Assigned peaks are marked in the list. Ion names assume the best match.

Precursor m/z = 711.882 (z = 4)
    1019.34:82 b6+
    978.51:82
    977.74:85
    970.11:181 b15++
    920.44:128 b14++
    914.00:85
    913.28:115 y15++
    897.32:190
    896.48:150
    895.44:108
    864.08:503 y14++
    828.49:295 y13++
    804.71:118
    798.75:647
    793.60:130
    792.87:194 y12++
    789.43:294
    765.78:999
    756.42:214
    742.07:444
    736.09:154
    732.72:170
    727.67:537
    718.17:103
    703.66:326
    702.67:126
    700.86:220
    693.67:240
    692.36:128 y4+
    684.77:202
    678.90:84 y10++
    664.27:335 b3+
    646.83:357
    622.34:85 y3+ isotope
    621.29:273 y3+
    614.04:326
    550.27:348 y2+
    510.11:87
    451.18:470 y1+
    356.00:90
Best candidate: [+304.2071]-EETPEEVAAEVLAEVITAAVK[+304.2071] + a calcium ion in place of two protons (+37.947 Da) (site open) [strong]
Protein match: A-kinase anchor protein 8 (Akap8, Q9DBR0)
Position in protein: 563-583

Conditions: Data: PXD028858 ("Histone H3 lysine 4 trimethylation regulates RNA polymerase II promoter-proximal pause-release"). Material from Mus musculus was analysed. Sample conditions: strain: E14 embryonic stem cells, DPY30-mAID; material: cells; extract: immunoprecipitate; mixed conditions: vehicle (DMSO) 0 h and auxin 8 h; anti-RNA polymerase II and IgG control pull-downs. The peptides result from digestion with trypsin. MS/MS on Orbitrap Fusion Lumos, fragmentation by CID. Low-resolution MS/MS; allow 0.5 m/z on fragment masses.